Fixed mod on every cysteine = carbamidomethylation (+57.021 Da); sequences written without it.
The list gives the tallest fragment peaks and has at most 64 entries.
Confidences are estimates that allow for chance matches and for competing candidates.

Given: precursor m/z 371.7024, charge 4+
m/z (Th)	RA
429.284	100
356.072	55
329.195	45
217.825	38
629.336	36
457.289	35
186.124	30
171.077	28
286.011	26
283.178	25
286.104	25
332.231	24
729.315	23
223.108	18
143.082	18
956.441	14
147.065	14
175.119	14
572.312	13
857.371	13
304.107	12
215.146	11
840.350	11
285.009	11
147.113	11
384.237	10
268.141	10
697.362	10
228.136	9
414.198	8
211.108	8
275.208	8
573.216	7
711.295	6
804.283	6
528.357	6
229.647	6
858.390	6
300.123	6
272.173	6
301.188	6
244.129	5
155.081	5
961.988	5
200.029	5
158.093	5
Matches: {"VQRPSEGSDVPGKK": "99%"}
PTMs: none; Elemental formula: C62H106N20O22; Theoretical neutral mass: 1482.7791 Da; Precursor mass error: +1.0 ppm; Explained intensity: 31%; Protein: Transport and Golgi organization protein 1 homolog (MIA3, Q0VC16); Organism: Bos taurus; Residues whose order the peaks leave open: V1-Q2, P4-E6, G7-D9
Ion assignments:
147.113: y1
211.108: b2-17
215.146: y4^2+
228.136: b2
275.208: y2
283.178: internal PGK
332.231: y3
384.237: b3
429.284: y4
528.357: y5
573.216: internal PSEGSD
697.362: b6
956.441: b9

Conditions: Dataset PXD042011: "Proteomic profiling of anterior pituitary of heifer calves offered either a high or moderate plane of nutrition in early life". Organism of origin: Bos taurus. Sample conditions: material: anterior pituitary; time: 21 weeks of age. The proteins were cleaved with trypsin. The measurements used Q Exactive HF as the mass spectrometer and HCD for fragmentation.